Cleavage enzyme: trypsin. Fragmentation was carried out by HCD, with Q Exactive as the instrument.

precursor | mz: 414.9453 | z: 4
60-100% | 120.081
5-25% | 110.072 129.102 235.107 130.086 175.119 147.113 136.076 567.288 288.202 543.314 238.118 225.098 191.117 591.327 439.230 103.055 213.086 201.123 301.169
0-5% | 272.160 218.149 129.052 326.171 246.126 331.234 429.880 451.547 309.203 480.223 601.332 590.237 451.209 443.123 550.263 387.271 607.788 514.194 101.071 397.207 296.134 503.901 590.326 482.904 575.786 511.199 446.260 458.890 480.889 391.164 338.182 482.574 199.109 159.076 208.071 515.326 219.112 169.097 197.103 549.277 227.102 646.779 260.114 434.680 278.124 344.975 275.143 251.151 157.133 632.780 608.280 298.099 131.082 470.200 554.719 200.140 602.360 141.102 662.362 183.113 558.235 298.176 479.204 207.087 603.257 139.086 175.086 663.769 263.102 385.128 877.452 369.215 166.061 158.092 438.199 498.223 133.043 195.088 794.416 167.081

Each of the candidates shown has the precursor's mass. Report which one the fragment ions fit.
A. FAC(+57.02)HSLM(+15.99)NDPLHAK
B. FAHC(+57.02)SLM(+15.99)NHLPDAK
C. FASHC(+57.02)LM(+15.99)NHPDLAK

Best fit: C

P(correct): 0.99
Assigned peaks: 147.113 [y1], 218.149 [y2], 331.234 [y3], 446.260 [y4], 543.314 [y5], 272.160 [y5^2+], 794.416 [y7], 607.788 [y10^2+], 451.209 [y11^3+], 480.223 [y12^3+], 503.901 [y13^3+], 219.112 [b2], 663.769 [b11^2+], 129.102 [y1-H2O], 130.086 [y1-NH3], 200.140 [y2-H2O], 201.123 [y2-NH3], 662.362 [y6-H2O], 877.452 [y8-CH4SO], 575.786 [y10-CH4SO^2+], 191.117 [a2], 131.082 [int AS-CO], 159.076 [int AS], 197.103 [int SH-CO], 207.087 [int SH-H2O], 213.086 [int PD], 225.098 [int SH], 278.124 [int ASH-H2O], 296.134 [int ASH], 298.099 [int HC(+57.02)], 326.171 [int PDL], 385.128 [int SHC(+57.02)], 397.207 [int PDLA], 110.072 [imm H], 120.081 [imm F], 133.043 [imm C(cam)], 451.547 [y11^3+ isotope]